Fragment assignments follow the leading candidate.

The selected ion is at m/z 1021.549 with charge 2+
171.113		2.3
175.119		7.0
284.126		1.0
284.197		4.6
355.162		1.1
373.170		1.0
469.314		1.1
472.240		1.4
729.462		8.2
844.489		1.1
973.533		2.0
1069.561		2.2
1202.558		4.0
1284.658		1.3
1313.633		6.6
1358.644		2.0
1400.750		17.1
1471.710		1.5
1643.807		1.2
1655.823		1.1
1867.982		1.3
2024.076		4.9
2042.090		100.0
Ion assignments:
mz,ion
175.119,y1
729.462,y7
844.489,y8
973.533,y9
1400.750,y13
171.113,b2
284.197,b3
1069.561,b11
1313.633,b13
1471.710,b15
1655.823,b17
1867.982,b19
1284.658,y12-17
2042.090,precursor
Sequences that fit:
* VALVSGDVGRDEDSALALVR | 0.90
Mods: none; Calculated mass: 2041.0804 Da; Share of listed intensity explained: 90%; Cleavages seen: 9 of 19

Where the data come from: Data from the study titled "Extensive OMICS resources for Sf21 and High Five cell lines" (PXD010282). The study covers Spodoptera frugiperda and Trichoplusia ni. Sample conditions: strain: Sf21; material: cells; extract: tryptic peptides, high pH reversed-phase prefractionated; method: MaxQuant Andromeda peak list, HCD FTMS. Proteins were proteolysed with trypsin. Fragments with a clear isotope pattern were recalculated as singly charged ions.